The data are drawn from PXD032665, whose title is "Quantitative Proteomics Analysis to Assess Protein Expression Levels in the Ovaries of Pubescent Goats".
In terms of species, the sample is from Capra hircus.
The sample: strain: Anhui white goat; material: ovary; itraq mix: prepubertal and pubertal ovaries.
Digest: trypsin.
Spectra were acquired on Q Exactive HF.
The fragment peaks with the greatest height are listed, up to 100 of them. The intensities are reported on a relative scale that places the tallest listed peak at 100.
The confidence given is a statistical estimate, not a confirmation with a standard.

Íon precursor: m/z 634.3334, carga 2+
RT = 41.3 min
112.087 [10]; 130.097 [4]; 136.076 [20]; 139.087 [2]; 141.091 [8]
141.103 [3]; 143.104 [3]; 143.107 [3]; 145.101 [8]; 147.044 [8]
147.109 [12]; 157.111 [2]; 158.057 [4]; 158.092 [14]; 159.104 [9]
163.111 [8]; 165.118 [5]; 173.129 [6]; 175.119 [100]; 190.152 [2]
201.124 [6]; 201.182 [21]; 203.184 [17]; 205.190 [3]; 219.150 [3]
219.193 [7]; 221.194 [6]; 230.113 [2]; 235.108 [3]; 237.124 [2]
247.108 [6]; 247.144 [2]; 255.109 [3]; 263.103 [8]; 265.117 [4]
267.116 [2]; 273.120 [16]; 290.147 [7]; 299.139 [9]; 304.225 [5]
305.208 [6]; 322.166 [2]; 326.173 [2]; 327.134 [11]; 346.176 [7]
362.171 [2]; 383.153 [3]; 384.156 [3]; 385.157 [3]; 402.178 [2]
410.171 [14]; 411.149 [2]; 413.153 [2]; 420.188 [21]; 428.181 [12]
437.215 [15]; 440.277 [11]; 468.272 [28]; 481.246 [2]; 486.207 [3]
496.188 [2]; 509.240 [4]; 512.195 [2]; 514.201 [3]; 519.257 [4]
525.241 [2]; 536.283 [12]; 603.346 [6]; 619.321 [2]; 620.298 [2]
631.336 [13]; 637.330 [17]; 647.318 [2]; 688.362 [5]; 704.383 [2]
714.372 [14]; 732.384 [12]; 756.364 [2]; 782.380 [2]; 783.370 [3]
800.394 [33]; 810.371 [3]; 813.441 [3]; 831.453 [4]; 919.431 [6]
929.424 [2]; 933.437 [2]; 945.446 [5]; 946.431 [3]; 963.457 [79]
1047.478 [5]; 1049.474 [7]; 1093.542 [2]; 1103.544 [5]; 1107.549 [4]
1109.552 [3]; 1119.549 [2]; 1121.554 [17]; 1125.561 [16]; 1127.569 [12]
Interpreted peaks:
112.087 immonium R-NH3
136.076 immonium Y
158.092 y1-NH3
173.129 int TV-CO
175.119 y1
201.124 int TV
219.150 int VF-CO
235.108 int FD-CO
237.124 int YT-CO
247.108 int YT-H2O
247.144 int VF
263.103 int FD
265.117 int YT
273.120 y2-NH3
290.147 y2
362.171 int VFD
420.188 y3-NH3
437.215 y3
440.277 a1
468.272 b1
519.257 y4-NH3
536.283 y4
603.346 a2
619.321 y5-H2O
620.298 y5-NH3
631.336 b2
637.330 y5
704.383 a3
714.372 b3-H2O
732.384 b3
782.380 y6-H2O
783.370 y6-NH3
800.394 y6
813.441 b4-H2O
831.453 b4
1093.542 b6
Possible identities:
  (+304.21)-YYTVFDR, 0.99
Modified residues: an iTRAQ 8-plex tag on the N-terminus; Elemental formula: C53[13C]7H86N13[15N]O16; Calculated monoisotopic mass: 1266.6551 Da; Explained intensity: 49%; Bonds covered: 6 of 6; Precursor neutral mass: 1266.652 Da; Stretches of unproven order: none